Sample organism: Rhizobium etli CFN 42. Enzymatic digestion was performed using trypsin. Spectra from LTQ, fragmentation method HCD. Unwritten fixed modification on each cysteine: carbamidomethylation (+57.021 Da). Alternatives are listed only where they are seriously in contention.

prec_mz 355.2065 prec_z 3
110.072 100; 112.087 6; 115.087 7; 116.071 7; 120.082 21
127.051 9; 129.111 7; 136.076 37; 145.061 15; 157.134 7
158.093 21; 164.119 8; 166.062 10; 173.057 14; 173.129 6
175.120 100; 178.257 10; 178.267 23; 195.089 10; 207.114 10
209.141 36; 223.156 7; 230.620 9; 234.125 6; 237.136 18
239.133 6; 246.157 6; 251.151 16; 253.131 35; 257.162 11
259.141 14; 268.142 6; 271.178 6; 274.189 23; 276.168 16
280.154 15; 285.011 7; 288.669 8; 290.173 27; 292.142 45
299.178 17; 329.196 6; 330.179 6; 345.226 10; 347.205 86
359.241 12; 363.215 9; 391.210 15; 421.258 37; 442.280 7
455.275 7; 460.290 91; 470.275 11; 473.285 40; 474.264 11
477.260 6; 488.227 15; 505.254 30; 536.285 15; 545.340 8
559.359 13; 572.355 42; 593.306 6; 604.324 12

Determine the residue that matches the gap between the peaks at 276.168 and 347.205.
gap=71.037; residue=alanine (A); residue mass=71.037

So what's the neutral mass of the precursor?
By the relation M = (m/z − 1.00728) × 3, M is 1062.598 Da.

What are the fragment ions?
y1 at 175.120; y2 at 276.168; y3 at 347.205; y4 at 460.290; y5 at 559.359; b3 at 292.142; b4 at 391.210; b5 at 505.254; b5²⁺ at 253.131; b6 at 604.324; y1-NH3 at 158.093; y2-NH3 at 259.141; y3-H2O at 329.196; y3-NH3 at 330.179; y4-H2O at 442.280; y5-H2O²⁺ at 271.178; b5-NH3 at 488.227; a4 at 363.215; a5 at 477.260; internal GH at 195.089; internal HV-CO at 209.141; internal HV at 237.136; imm. H at 110.072; imm. R-NH3 at 112.087

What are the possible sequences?
PGHVNVLATR
Confidence: confident, 99%

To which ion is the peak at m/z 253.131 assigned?
What appears at m/z 253.131 is b5²⁺, namely the first 5 residues (PGHVN), charge 2+.

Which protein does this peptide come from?
Exonuclease protein involved in mRNA processing (RHE_CH01163, Q2KB18), residues 44 to 53.